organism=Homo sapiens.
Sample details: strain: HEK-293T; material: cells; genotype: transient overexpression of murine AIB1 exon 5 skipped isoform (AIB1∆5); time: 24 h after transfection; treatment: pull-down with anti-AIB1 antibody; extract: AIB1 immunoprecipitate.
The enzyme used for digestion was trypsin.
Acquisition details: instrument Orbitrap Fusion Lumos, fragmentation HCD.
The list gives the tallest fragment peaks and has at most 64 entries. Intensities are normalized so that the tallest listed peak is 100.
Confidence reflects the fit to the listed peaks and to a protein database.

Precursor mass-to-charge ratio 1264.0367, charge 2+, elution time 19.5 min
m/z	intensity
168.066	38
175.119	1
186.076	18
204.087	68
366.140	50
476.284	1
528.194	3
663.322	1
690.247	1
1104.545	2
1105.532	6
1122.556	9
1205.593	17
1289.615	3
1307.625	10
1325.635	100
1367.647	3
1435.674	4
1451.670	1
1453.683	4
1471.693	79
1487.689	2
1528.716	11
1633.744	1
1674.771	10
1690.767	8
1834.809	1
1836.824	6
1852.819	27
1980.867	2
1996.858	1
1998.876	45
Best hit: EQQFN[+1403.5073]STIR via the M+1 peak
How sure: 0.90
Modifications: an N-glycan of composition HexNAc3Hex4Fuc1 on N5; Calculated mass: 2525.0539 Da; Neutral mass: 2526.059 Da (M+1 peak); Residues whose order the peaks leave open: E1-N5, S6-I8
Fragment assignments: 168.07: HexNAc-2H2O oxonium, 175.12: y1, 186.08: HexNAc-H2O oxonium, 204.09: HexNAc oxonium, 366.14: HexHexNAc oxonium, 476.28: y4, 528.19: Hex2HexNAc oxonium, 663.32: Y1++, 1122.56: Y0, 1325.64: Y1, 1471.69: Y1+Fuc, 1528.72: Y2, 1674.77: Y2+Fuc, 1690.77: Y3, 1852.82: Y4